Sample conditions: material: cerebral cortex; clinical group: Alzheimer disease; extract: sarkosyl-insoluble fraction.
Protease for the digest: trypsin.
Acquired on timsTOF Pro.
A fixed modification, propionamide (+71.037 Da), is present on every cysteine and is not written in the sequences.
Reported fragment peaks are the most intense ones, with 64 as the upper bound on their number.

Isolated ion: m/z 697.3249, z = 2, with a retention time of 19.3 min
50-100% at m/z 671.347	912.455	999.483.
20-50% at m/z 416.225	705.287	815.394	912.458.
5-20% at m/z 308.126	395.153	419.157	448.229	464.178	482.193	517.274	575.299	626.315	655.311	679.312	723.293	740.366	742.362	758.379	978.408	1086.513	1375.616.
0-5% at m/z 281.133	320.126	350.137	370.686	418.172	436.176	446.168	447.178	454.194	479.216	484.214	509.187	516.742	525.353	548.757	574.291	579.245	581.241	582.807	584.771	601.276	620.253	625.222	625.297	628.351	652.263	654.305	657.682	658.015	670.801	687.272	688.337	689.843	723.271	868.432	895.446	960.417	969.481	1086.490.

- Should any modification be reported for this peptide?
  No modifications to list.

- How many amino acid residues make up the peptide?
  Its length is 15 residues.

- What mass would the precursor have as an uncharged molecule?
  Neutral mass: 1392.635 Da; formula: (m/z − 1.00728) × 2.

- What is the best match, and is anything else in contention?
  {"SGYSSPGSPGTPGSR": "very strong"}

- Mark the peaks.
  - y4+, 416.225
- y5+, 517.274
- y6+, 574.291
- y7+, 671.347
- y8+, 758.379
- y9+, 815.394
- y10+, 912.455
- y11+, 999.483
- y12+, 1086.513
- y13++, 625.297
- b3+, 308.126
- b4+, 395.153
- b5+, 482.193
- b6+, 579.245
- b8+, 723.293
- b11+, 978.408
- y8-H2O+, 740.366
- y8-H2O++, 370.686
- b5-H2O+, 464.178
- b8-H2O+, 705.287
- b11-H2O+, 960.417
- a5+, 454.194